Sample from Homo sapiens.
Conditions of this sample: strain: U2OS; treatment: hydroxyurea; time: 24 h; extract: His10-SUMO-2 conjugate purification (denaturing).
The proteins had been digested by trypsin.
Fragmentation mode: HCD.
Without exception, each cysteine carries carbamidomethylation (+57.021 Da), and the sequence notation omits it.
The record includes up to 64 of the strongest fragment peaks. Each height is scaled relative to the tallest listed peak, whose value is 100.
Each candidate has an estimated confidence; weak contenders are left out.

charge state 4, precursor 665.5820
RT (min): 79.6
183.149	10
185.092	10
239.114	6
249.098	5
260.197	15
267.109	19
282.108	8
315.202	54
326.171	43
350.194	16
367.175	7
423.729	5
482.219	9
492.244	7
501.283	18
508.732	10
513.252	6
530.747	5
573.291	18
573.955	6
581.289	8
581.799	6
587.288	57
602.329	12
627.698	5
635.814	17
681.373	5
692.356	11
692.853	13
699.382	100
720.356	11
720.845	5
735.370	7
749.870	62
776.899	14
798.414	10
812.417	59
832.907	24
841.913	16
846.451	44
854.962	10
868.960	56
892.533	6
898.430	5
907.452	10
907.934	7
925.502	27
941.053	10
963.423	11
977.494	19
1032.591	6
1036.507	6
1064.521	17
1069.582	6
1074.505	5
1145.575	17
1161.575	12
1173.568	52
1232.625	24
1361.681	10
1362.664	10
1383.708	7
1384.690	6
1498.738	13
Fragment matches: 699.38 is y6, 749.87 is b12^2, 587.29 is b9^2, 315.20 is y3, 1173.57 is b9, 846.45 is y7, 326.17 is int. PID, 832.91 is b14-H2O^2, 267.11 is b2, 977.49 is y8, 501.28 is y4, 1145.58 is a9, 1064.52 is y9, 635.81 is b10^2, 841.91 is b14^2, 350.19 is y6^2, 1498.74 is b12, 692.85 is b11^2 isotope, 1161.58 is y10, 602.33 is y5, 692.36 is b11^2, 963.42 is b7, 185.09 is int. PS, 482.22 is b7^2, 581.29 is y10^2, 1383.71 is b11, 367.18 is b5^2, 239.11 is a2, 681.37 is y6-H2O, 423.73 is y7^2, 249.10 is b2-H2O, 898.43 is b15-H2O^2, 530.75 is b8^2
Sequence: HEYFRETPLPIDPSMFPTWPAK
Match confidence: 99%
Close rivals: -
Mods: none
Molecular formula: C126H179N29O33S
Precursor error: +1.8 ppm
Matched intensity: 64%